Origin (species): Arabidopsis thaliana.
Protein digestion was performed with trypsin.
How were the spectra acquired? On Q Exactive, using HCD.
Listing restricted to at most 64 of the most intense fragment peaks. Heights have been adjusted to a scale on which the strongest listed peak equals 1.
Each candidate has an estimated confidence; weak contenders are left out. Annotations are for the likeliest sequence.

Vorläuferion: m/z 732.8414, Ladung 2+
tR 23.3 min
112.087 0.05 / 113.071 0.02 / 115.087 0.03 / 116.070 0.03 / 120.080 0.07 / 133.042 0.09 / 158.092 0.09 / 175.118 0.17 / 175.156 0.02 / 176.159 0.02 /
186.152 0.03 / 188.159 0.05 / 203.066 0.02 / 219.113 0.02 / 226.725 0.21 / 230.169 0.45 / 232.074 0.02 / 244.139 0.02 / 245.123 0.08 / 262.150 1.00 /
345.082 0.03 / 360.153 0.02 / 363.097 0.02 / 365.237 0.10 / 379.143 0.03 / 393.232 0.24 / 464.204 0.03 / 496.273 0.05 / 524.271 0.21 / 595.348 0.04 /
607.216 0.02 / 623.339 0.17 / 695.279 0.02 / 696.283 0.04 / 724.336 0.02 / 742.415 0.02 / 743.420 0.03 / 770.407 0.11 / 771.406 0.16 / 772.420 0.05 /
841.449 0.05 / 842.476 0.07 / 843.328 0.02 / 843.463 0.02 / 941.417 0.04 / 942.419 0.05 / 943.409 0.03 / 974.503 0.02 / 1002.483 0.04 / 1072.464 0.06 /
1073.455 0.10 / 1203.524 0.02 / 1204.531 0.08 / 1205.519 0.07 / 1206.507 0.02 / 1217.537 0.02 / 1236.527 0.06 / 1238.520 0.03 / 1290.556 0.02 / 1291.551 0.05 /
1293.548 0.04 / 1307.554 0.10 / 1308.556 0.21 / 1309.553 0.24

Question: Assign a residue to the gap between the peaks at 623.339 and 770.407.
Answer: The match is phenylalanine (F): gap 147.068, residue mass 147.068.

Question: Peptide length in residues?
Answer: 10 amino acid residues.

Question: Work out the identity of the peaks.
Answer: y1 +R (175.118) | y2 +S (262.150) | y4 +SD (464.204) | y6 +AC[+57.0215] (695.279) | y8 +VF (941.417) | y9 +M (1072.464) | b1 +[+229.1629]-Y (393.232) | b2 +M (524.271) | b3 +V (623.339) | b4 +F (770.407) | b5 +A (841.449) | b8 +C[+57.0215]SD (1203.524) | b9 +S (1290.556) | y1-NH3 (158.092) | y2-H2O (244.139) | y2-NH3 (245.123) | y3-NH3 (360.153) | y5-NH3 (607.216) | a1 (365.237) | a2 (496.273) | a3 (595.348) | a4 (742.415) | prec-NH3++ (724.336) | internal-SD (203.066) | internal-FA (219.113) | internal-AC[+57.0215] (232.074) | internal-C[+57.0215]SD-H2O (345.082) | internal-C[+57.0215]SD (363.097) | internal-FAC[+57.0215] (379.143) | imm. R-NH3 (112.087) | imm. F (120.080) | imm. C(cam) (133.042) | intact tag (230.169)

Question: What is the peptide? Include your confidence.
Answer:
1) [+229.1629]-YMVFAC[+57.0215]SDSR (99%)

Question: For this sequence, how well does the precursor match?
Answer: Calculated m/z 732.8443 implies an error of -3.9 ppm.

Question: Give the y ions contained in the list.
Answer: y1, y2, y4, y6, y8 and y9.